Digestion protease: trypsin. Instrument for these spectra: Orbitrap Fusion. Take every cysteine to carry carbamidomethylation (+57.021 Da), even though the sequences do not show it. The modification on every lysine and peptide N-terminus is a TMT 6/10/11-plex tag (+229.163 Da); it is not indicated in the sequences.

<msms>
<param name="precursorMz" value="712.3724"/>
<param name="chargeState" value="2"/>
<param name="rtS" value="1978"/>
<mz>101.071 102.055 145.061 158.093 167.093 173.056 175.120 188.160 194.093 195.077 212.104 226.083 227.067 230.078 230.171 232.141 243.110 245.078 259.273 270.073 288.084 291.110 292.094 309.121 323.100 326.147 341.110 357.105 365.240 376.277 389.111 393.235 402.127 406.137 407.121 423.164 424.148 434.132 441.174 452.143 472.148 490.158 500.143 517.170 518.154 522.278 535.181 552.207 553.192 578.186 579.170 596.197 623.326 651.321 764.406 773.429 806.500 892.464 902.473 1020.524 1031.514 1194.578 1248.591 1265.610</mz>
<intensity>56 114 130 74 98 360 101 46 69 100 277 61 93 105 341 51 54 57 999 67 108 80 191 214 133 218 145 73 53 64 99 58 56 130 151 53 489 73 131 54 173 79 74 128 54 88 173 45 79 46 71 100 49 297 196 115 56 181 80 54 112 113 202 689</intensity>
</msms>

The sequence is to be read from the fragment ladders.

Converting the precursor at m/z 712.3724 (2+) to neutral mass gives 1422.730 Da.

Take water plus a proton (19.018) as the start and read the y series from the C-terminus:
y1 175.120: +156.102 = R
y2 232.141: +57.021 = G
y? 773.429: +541.288 = residues not identified by this step
y? 902.473: +129.044 = E
y? 1031.514: +129.041 = E
Difference between MH+ and the last y ion: 392.22 = Y with the terminal +229.16

Starting from a proton (1.007), the b series reads from the N-terminus:
b1 393.235: +392.228 = Y with the terminal +229.16
b2 522.278: +129.043 = E
b3 651.321: +129.043 = E
b4 764.406: +113.085 = L/I
b5 892.464: +128.058 = Q
b6 1020.524: +128.060 = Q

From b 1020.524, y 232.141 and the neutral mass: 172.08 = possibly A + T

Partial sequence: YEELQQ<172.08>GR. Mass does not tell L from I, so L stands for either.

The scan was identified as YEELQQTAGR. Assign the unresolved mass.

172.08 Da is TA, whose residues add up to 172.085.
Peptide mass: 1422.731 Da (calculated).

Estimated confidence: very strong
Peak assignments:
101.071: imm. Q
102.055: imm. E
158.093: y1-NH3
175.120: y1
230.171: cleaved tag
232.141: y2
365.240: a1
393.235: b1
522.278: b2
623.326: a3
651.321: b3
764.406: b4
773.429: y7
892.464: b5
902.473: y8
1020.524: b6
1031.514: y9